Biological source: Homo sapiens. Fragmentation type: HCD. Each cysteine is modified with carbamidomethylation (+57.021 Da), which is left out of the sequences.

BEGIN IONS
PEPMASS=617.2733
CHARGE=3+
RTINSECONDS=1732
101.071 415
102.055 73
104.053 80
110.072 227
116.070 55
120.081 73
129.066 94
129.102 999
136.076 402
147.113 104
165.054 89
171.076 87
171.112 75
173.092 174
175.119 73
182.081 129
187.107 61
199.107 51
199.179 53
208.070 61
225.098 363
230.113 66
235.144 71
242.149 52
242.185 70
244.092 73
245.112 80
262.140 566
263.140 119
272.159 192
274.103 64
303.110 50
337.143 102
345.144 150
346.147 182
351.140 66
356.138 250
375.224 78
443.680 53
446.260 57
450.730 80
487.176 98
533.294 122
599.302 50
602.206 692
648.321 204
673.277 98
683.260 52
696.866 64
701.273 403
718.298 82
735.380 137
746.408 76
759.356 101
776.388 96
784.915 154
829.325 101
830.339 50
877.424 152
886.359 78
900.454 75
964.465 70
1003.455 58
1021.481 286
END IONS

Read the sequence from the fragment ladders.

Precursor m/z 617.2733, charge 3+, neutral mass 1848.798 Da.

y series | from C-terminus | start H2O + H+ (19.018):
y2 262.140: +243.122 = a gap that fits D + K, or R + S (order open)
y3 375.224: +113.084 = L/I
y4 446.260: +71.036 = A
y5 533.294: +87.034 = S
y6 648.321: +115.027 = D
y7 776.388: +128.067 = Q
y8 877.424: +101.036 = T
y9 964.465: +87.041 = S
y10 1021.481: +57.016 = G
Last y ion to MH+: 828.32 = residues left unassigned

b series, read from the N-terminus, beginning at a proton (1.007):
b2 225.098: +224.091 = a gap that fits H + S (order open)
b3 356.138: +131.040 = M
b4 487.176: +131.038 = M
b5 602.206: +115.030 = D
b6 701.273: +99.067 = V
b7 829.325: +128.052 = Q
b8 886.359: +57.034 = G

Together the steps give (224.091 Da)MMDVQGSTQDSAL(243.122 Da), with each open stretch written as its mass. Leu and Ile weigh the same, so both are written L.

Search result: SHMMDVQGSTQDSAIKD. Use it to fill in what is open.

Gap 224.091 -> SH (224.091)
Gap 243.122 -> KD (243.122)
Whole peptide: calculated 1848.798 Da, measured 1848.798.

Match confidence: almost certain
Interpreted peaks:
immonium Q: 101.071
immonium M: 104.053
immonium H: 110.072
b2: 225.098
internal TQ: 230.113
internal IK: 242.185
b4^2: 244.092
y2-NH3: 245.112
y2: 262.140
internal SAI: 272.159
internal DSA: 274.103
b6^2: 351.140
b3: 356.138
y3: 375.224
b8^2: 443.680
y4: 446.260
b4: 487.176
y5: 533.294
b5: 602.206
y6: 648.321
a6: 673.277
b6-H2O: 683.260
b6: 701.273
y7-NH3: 759.356
y7: 776.388
b7: 829.325
y8: 877.424
b8: 886.359
y9: 964.465
y10-H2O: 1003.455
y10: 1021.481